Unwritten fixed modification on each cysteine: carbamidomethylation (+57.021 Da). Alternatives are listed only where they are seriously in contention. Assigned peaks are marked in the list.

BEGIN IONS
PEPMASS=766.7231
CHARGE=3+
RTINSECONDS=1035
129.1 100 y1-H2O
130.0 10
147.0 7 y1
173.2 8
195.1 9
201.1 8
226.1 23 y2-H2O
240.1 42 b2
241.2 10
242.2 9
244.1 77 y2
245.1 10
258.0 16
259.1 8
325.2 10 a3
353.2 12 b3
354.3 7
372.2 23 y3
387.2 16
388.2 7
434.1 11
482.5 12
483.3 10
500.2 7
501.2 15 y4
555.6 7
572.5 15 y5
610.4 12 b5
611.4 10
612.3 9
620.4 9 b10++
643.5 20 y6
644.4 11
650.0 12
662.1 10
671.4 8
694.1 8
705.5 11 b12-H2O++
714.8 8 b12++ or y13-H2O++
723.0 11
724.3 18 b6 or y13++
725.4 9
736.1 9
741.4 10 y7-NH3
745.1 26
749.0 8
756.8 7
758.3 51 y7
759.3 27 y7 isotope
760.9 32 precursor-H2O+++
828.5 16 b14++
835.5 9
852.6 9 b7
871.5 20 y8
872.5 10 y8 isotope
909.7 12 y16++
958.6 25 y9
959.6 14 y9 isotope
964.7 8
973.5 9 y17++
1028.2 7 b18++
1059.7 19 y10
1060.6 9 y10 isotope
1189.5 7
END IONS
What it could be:
1. [Gln->pyro-Glu]-QQIKENKEEETSIDAAEKPK: 99%
Mods: cyclisation to pyroglutamate on the N-terminus | Formula: C97H160N26O38 | Calculated monoisotopic mass: 2297.1387 Da | Precursor error: +3.8 ppm | Explained intensity: 67% | Neutral mass: 2297.147 Da

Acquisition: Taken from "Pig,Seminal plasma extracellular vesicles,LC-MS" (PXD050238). The sample is from Sus scrofa domesticus. The sample: strain: Yorkshire; material: seminal plasma extracellular vesicles; extract: ultracentrifugation-isolated vesicles, urea lysis, FASP trypsin digest. The protease used was trypsin. Instrument and fragmentation method: Orbitrap Fusion, HCD. Fragment tolerance: 0.5 m/z.